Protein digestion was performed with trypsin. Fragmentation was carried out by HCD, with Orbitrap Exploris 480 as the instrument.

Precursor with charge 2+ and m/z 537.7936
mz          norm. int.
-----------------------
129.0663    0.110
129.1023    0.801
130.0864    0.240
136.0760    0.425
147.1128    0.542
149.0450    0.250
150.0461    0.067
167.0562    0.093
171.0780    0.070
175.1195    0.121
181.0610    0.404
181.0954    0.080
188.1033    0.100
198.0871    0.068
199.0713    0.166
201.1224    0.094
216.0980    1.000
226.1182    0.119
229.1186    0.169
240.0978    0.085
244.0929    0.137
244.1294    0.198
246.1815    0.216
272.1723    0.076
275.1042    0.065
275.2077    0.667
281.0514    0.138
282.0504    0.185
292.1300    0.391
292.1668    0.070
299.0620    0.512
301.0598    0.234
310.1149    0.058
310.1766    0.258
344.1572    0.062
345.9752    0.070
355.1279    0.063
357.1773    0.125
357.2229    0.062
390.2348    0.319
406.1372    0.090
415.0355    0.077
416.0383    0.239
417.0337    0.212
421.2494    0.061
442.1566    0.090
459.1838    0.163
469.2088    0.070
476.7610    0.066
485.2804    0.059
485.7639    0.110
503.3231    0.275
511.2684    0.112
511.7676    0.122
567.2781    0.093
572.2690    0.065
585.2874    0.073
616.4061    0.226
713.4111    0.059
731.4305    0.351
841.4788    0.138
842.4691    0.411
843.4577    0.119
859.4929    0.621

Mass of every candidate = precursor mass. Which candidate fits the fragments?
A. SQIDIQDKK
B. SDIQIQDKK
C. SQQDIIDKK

Answer C: SQQDIIDKK.

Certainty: 99%
Fragment matches:
mz,ion
129.1023,y1-H2O
130.0864,y1-NH3
147.1128,y1
188.1033,a2
198.0871,b2-H2O
199.0713,b2-NH3
201.1224,DI-CO internal
216.0980,b2
229.1186,DI internal
244.0929,QD internal
244.1294,DK internal
275.2077,y2
344.1572,b3
357.1773,QDI internal
390.2348,y3
442.1566,b4-NH3
459.1838,b4
485.7639,y8-NH3++
503.3231,y4
572.2690,b5
616.4061,y5
731.4305,y6
841.4788,y7-H2O
842.4691,y7-NH3
859.4929,y7